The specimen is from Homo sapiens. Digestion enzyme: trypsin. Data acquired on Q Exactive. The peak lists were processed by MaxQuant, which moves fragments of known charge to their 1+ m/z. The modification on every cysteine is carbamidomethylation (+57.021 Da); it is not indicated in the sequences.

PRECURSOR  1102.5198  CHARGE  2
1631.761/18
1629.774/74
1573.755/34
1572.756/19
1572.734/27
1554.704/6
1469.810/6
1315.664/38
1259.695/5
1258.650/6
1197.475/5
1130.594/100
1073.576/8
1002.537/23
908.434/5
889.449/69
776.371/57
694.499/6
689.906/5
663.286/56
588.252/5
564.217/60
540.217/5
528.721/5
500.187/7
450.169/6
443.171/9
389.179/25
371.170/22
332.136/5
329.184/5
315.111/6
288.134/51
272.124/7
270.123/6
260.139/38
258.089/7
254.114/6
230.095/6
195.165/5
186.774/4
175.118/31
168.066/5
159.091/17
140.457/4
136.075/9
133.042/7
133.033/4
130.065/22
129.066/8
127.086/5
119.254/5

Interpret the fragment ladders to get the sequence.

The precursor ion at m/z 1102.5198 carries charge 2+, so its neutral mass is 2203.025 Da.

The y-ion series, read from the C-terminus, with a start of 19.018 (water plus a proton):
y1 175.118: +156.100 = R
y3 450.169: +275.051 = a mass that would fit C(+57.02) + D
y4 564.217: +114.048 = N
y5 663.286: +99.069 = V
y6 776.371: +113.085 = L/I
y7 889.449: +113.078 = L/I
y8 1002.537: +113.088 = L/I
y9 1073.576: +71.039 = A
y10 1130.594: +57.018 = G
y11 1258.650: +128.056 = Q
y12 1315.664: +57.014 = G
y14 1572.756: +257.092 = a mass that would fit C(+57.02) + P, or E + Q
y15 1629.774: +57.018 = G
From: last y ion; to: whole peptide (MH+); difference: 574.26 = residues left unassigned

Series: b; read from: N-terminus; start: a proton (1.007):
b2 288.134: +287.127 = a mass that would fit M + R, or T + W
b3 389.179: +101.045 = T

Joining the ladders at b 389.179 and y 1629.774: 186.09 = W

Putting the steps together: (287.127 Da)TWG(257.092 Da)GQGALLLVN(275.051 Da)R. This is not a full sequence. Read L as L or I.

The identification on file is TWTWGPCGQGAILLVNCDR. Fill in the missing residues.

287.127 Da is TW, whose residues add up to 287.127.
257.092 Da is PC[+57.0215], whose residues add up to 257.083.
275.051 Da is C[+57.0215]D, whose residues add up to 275.058.
The peptide's calculated mass is 2203.030 Da.

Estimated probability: 99%
What each peak is: {"y10+": 1130.594, "y15+": 1629.774, "y7+": 889.449, "y4+": 564.217, "y6+": 776.371, "y5+": 663.286, "b2+": 288.134, "a2+": 260.139, "y12+": 1315.664, "y14+ 13C": 1573.755, "y1+": 175.118, "b3+": 389.179, "y8+": 1002.537, "b3-H2O+": 371.170, "y14+": 1572.756, "imm(W)": 159.091, "internal-PCGQ": 443.171, "internal-GA": 129.066, "y9+": 1073.576, "internal-PC": 258.089, "internal-PCGQG": 500.187, "imm(C(cam))": 133.042, "y11+": 1258.650, "y3+": 450.169, "internal-PC-CO": 230.095, "internal-GPC": 315.111, "b2-H2O+": 270.123, "y16++": 908.434}